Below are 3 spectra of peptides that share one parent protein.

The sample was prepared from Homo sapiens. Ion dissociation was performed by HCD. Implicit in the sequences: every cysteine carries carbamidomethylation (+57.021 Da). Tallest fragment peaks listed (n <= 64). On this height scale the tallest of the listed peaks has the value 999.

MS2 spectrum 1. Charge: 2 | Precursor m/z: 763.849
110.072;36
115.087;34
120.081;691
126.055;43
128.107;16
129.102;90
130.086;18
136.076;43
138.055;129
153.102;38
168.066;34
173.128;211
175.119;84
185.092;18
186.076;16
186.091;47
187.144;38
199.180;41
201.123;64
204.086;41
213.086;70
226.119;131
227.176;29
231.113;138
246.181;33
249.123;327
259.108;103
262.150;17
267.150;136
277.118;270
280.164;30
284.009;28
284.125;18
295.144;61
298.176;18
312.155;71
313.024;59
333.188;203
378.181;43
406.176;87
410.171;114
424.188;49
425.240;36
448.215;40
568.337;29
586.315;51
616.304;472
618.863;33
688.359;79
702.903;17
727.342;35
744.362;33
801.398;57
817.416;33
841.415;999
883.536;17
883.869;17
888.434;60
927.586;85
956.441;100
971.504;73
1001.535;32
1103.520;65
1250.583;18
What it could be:
- EFFFDPQPADASR	confident, 99%
Fragment ions:
imm F: 120.081
y1: 175.119
internal DP-28: 185.092
internal DP: 213.086
internal PQ: 226.119
a2: 249.123
b2-18: 259.108
y2: 262.150
internal FF-28: 267.150
b2: 277.118
internal PAD: 284.125
internal FF: 295.144
y3: 333.188
b3-18: 406.176
internal FFD: 410.171
b3: 424.188
y4: 448.215
y6: 616.304
y7-17: 727.342
y7: 744.362
y8: 841.415
y9: 956.441
y10: 1103.520
y11: 1250.583

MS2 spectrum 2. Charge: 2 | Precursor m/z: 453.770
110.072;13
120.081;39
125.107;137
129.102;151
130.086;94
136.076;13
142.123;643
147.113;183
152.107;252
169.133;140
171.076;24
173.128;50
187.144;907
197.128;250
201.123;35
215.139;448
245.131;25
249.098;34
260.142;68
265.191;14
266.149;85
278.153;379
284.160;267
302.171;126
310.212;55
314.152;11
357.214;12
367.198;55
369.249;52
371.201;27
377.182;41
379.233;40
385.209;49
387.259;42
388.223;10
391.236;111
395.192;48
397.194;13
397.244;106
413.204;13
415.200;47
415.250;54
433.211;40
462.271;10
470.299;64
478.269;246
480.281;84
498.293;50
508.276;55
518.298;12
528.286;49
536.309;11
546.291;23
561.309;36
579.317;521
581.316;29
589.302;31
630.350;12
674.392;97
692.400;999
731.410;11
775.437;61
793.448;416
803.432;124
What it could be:
- LTLTSIMK	confident, 99%
Fragment ions:
y1-18: 129.102
y1-17: 130.086
y1: 147.113
internal SI-28: 173.128
a2: 187.144
b2-18: 197.128
internal SI: 201.123
b2: 215.139
internal IM: 245.131
y2-18: 260.142
y2: 278.153
internal LTS-18: 284.160
internal LTS: 302.171
b3-18: 310.212
y7-18^2: 388.223
y3: 391.236
internal TSIM: 433.211
y4: 478.269
b5-18: 498.293
y5-18: 561.309
y5: 579.317
y6-18: 674.392
y6: 692.400
y7-18: 775.437
y7: 793.448

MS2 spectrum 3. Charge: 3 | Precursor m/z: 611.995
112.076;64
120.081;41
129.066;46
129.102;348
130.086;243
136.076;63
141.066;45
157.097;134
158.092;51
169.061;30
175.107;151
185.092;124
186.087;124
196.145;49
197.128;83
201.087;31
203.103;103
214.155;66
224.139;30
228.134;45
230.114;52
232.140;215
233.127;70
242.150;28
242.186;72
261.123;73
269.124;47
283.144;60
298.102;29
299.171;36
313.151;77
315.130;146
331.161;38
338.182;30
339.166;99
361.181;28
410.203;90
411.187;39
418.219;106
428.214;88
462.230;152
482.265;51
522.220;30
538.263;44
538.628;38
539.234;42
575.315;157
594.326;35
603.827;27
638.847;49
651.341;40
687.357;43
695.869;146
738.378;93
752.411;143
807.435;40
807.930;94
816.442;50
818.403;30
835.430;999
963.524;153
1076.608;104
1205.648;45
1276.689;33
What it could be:
- TTQINAELKPYITEGR	confident, 99%
Fragment ions:
imm Y: 136.076
y1-17: 158.092
a2: 175.107
b2-18: 185.092
internal NA: 186.087
internal AE: 201.087
b2: 203.103
internal QI-28: 214.155
internal IN: 228.134
internal TQ: 230.114
y2: 232.140
internal PY-28: 233.127
internal QI: 242.150
internal LK: 242.186
internal PY: 261.123
internal INA: 299.171
b3-18: 313.151
internal NAE: 315.130
b3: 331.161
y3: 361.181
y7^2: 418.219
internal INAE: 428.214
y4: 462.230
y8^2: 482.265
y5: 575.315
y10-18^2: 594.326
y11^2: 638.847
y12-17^2: 687.357
y12^2: 695.869
y6: 738.378
y13^2: 752.411
y14-18^2: 807.435
y14-17^2: 807.930
y14^2: 816.442
y7-17: 818.403
y7: 835.430
y8: 963.524
y9: 1076.608
y10: 1205.648
y11: 1276.689

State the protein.
Oxidoreductase NAD-binding domain-containing protein 1 (OXNAD1, Q96HP4).

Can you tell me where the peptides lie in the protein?
LTLTSIMK (36-43), EFFFDPQPADASR (158-170), TTQINAELKPYITEGR (249-264).

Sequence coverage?
Coverage 12% (37/312 residues).